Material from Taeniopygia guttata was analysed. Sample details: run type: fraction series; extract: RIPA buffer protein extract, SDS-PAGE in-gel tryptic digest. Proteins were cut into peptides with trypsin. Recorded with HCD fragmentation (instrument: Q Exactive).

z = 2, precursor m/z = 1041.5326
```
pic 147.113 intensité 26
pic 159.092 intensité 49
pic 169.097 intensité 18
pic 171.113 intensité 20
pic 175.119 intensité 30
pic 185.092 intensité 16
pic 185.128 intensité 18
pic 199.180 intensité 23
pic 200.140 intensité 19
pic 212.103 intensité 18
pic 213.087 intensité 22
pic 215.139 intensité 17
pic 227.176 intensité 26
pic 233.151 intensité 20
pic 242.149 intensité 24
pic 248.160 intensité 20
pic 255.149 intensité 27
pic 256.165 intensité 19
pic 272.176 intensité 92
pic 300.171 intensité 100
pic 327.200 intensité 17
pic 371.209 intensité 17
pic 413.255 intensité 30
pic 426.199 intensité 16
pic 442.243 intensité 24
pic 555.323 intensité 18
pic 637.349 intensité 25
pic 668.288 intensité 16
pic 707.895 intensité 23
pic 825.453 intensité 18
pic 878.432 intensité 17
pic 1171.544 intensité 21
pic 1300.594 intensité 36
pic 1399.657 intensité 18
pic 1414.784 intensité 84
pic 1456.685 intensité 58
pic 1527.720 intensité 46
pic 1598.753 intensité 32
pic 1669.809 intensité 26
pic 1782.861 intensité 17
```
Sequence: WLLAAAGVEFEEEFIETK
Certainty: 90%
Mods: none | Formula: C98H144N20O30 | Explained intensity: 62% | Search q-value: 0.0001 | Observed mass: 2081.051 Da | Residues the ladder does not order: W1-L2, F10-E13, F14-E16
Fragment matches: 147.113: y1 | 159.092: imm(W) | 185.128: int. LA | 199.180: int. LL-CO | 227.176: int. LL | 248.160: y2 | 256.165: int. LAA | 272.176: a2 | 300.171: b2 | 327.200: int. LAAA | 413.255: b3 | 555.323: b5 | 637.349: y5 | 1171.544: y9 | 1300.594: y10 | 1399.657: y11 | 1456.685: y12 | 1527.720: y13 | 1598.753: y14 | 1669.809: y15 | 1782.861: y16